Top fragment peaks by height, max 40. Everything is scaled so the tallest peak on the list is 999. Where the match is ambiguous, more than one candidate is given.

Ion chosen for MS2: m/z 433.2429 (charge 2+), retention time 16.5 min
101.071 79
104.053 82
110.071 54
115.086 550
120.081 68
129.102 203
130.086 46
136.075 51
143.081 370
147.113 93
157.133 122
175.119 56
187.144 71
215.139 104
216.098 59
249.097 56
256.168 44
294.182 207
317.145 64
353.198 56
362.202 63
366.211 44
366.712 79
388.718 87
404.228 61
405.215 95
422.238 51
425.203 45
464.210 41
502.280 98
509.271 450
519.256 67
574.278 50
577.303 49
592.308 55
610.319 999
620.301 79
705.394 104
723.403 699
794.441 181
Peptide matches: {"AALTSQFK": "99%"}
Modified residues: none
Share of listed intensity explained: 84%
Bonds covered: 7 of 7
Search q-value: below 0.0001
Species: Akkermansia muciniphila
Fragment matches:
immonium Q	101.071
a2	115.086
immonium F	120.081
y1-H2O	129.102
y1-NH3	130.086
b2	143.081
y1	147.113
LT-CO internal	187.144
LT internal	215.139
SQ internal	216.098
b3	256.168
y2	294.182
TSQ internal	317.145
y6-H2O 2+	353.198
y6 2+	362.202
y7-H2O 2+	388.718
y3-H2O	404.228
y3-NH3	405.215
y3	422.238
TSQF internal	464.210
y4	509.271
y5-H2O	592.308
y5	610.319
y6-H2O	705.394
y6	723.403
y7	794.441

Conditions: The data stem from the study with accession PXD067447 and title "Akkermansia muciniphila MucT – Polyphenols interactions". Sampled organism(s): Akkermansia muciniphila ATCC BAA-835. Recorded for this sample: strain: MucT (ATCC BAA-835); material: cells; medium: basal medium; treatment: vehicle control; time: 21 h. Enzyme used for proteolysis: trypsin. Note that the data were acquired on Orbitrap Exploris 480 with HCD fragmentation.